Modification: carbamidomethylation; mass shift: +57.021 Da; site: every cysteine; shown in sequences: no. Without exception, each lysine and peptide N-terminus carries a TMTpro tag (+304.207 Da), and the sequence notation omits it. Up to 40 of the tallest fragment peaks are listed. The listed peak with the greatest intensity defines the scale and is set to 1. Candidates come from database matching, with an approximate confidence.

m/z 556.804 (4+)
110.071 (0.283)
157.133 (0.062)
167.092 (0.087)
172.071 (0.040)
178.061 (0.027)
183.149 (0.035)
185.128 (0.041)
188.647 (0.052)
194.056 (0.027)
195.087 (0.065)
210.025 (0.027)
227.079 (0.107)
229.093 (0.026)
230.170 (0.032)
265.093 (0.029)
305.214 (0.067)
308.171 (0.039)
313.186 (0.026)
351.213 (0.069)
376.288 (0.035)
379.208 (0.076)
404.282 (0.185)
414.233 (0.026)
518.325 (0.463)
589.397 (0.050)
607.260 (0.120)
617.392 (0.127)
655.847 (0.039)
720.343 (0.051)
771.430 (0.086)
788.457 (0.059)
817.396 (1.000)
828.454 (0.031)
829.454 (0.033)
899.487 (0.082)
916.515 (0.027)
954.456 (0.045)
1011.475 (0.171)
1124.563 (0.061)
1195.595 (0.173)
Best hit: VNVNGGAIAIGHPIGASGCR
Probability: 0.99
Mods: only the fixed ones
Elemental formula: C88[13C]7H159N29[15N]2O28S
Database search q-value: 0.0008
Measured neutral mass: 2223.187 Da
Order not fixed by the main ion series: N4-G5, G6-A7, G15-R20
Assignments:
* 817.40 = y(8)
* 518.33 = b(2)
* 110.07 = Imm-H
* 404.28 = b(1)
* 1195.60 = y(12)
* 1011.48 = y(10)
* 617.39 = b(3)
* 607.26 = y(6)
* 167.09 = int. GH-CO
* 771.43 = b(5)-NH3
* 899.49 = b(7)-NH3
* 379.21 = int. AIGH
* 305.21 = cleaved tag
* 195.09 = int. GH
* 157.13 = int. AI-CO
* 1124.56 = y(11)
* 788.46 = b(5)
* 720.34 = y(7)
* 589.40 = a(3)
* 954.46 = y(9)
* 185.13 = int. AI
* 172.07 = int. NG
* 308.17 = int. IGH
* 376.29 = a(1)
* 829.45 = b(6)-NH3 M+1
* 828.45 = b(6)-NH3
* 916.52 = b(7)
* 313.19 = int. GAIA
* 229.09 = int. NGG

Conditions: Peptides were generated by digestion with trypsin. Instrument = Orbitrap Exploris 480. Fragment m/z values are singly charged equivalents where a charge could be assigned, and as recorded otherwise.